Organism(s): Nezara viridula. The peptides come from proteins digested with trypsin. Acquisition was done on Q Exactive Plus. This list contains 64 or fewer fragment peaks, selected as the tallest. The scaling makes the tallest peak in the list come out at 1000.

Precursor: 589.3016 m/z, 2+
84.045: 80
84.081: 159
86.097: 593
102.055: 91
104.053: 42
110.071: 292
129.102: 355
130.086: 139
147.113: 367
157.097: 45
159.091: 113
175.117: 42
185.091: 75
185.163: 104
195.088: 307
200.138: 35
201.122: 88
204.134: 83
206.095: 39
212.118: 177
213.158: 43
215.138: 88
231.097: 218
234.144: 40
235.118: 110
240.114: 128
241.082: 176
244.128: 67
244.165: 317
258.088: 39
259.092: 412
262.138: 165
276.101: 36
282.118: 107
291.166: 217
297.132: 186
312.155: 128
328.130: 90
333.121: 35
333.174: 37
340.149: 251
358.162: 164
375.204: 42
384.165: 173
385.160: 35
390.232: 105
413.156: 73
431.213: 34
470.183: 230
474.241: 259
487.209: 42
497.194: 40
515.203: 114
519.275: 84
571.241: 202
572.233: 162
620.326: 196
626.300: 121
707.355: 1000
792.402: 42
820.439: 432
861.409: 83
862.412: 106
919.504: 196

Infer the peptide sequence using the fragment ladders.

The precursor m/z of 589.3016 at charge 2+ translates to a neutral mass of 1176.589 Da.

y ions: C-terminus first, starting mass water plus a proton (19.018):
y1 147.113: +128.095 = K
y2 204.134: +57.021 = G
y3 291.166: +87.032 = S
y4 390.232: +99.066 = V
y5 519.275: +129.043 = E
y6 620.326: +101.051 = T
y7 707.355: +87.029 = S
y8 820.439: +113.084 = L/I
y9 919.504: +99.065 = V
Remaining mass between the last y ion and MH+: 258.09 = possibly E + E

b series | from N-terminus | start H+ (1.007):
b2 259.092: +258.085 = possibly E + E
b3 358.162: +99.070 = V

Together the steps give (258.085 Da)VLSTEVSGK, with each open stretch written as its mass. L = Leu or Ile.

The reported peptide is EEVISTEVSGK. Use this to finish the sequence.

Gap 258.085 -> EE (258.085)
Peptide mass: 1176.587 Da (calculated).

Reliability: 99%
Explained peaks: [(707.355, "y7"), (86.097, "imm. L/I"), (820.439, "y8"), (259.092, "b2"), (147.113, "y1"), (129.102, "y1-H2O"), (340.149, "b3-H2O"), (231.097, "a2"), (291.166, "y3"), (620.326, "y6"), (919.504, "y9"), (241.082, "b2-H2O"), (358.162, "b3"), (84.081, "imm. K-NH3"), (130.086, "y1-NH3"), (390.232, "y4"), (185.163, "int. VI-CO"), (102.055, "a1"), (201.122, "int. IS"), (519.275, "y5"), (204.134, "y2"), (84.045, "imm. E-H2O"), (244.128, "int. VSG"), (213.158, "int. VI"), (431.213, "int. ISTE")]